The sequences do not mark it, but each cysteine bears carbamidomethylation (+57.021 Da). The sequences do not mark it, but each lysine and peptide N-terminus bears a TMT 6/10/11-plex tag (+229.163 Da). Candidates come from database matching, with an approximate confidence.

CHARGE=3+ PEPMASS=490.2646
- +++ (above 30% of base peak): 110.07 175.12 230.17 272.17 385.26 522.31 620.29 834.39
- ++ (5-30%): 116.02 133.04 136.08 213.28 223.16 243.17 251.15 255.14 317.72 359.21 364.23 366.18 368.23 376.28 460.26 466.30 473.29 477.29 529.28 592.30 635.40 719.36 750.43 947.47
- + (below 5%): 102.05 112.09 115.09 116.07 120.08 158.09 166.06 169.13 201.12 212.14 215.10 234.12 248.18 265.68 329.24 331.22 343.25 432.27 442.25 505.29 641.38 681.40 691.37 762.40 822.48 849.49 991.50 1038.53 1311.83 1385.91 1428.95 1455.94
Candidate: ETCVDLHLPR (confidence 0.99)
Modified residues: only the fixed ones
Formula: C60[13C]4H106N17[15N]O19S
Precursor error: +0.9 ppm
From protein: Serpin B4 (SERPINB4, P48594)
Location: 277-286
Protein's organism: Homo sapiens
Observed mass: 1467.772 Da
What each peak is: immonium E = 102.05, immonium H = 110.07, immonium R-NH3 = 112.09, immonium C(cam) = 133.04, y1-NH3+ = 158.09, y1+ = 175.12, int. VD = 215.10, int. LH-CO = 223.16, tag ion = 230.17, int. LH = 251.15, y2-NH3+ = 255.14, y2+ = 272.17, a1+ = 331.22, b1+ = 359.21, int. LHL = 364.23, int. DLH = 366.18, y3-NH3+ = 368.23, y3+ = 385.26, a2+ = 432.27, b2-H2O+ = 442.25, b2+ = 460.26, y4-NH3+ = 505.29, y4+ = 522.31, a3+ = 592.30, b3+ = 620.29, y5+ = 635.40, a4+ = 691.37, b4+ = 719.36, y6+ = 750.43, b5+ = 834.39, y7+ = 849.49, b6+ = 947.47

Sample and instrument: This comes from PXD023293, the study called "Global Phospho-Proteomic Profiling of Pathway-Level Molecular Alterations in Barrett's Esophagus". This one is from Homo sapiens. The sample: material: esophageal biopsy; multiplexed: Barrett's esophagus, paired adjacent normal and non-Barrett's control biopsies. Proteolysis: trypsin. Acquired on Q Exactive HF-X. Fragment m/z values are singly charged equivalents where a charge could be assigned, and as recorded otherwise.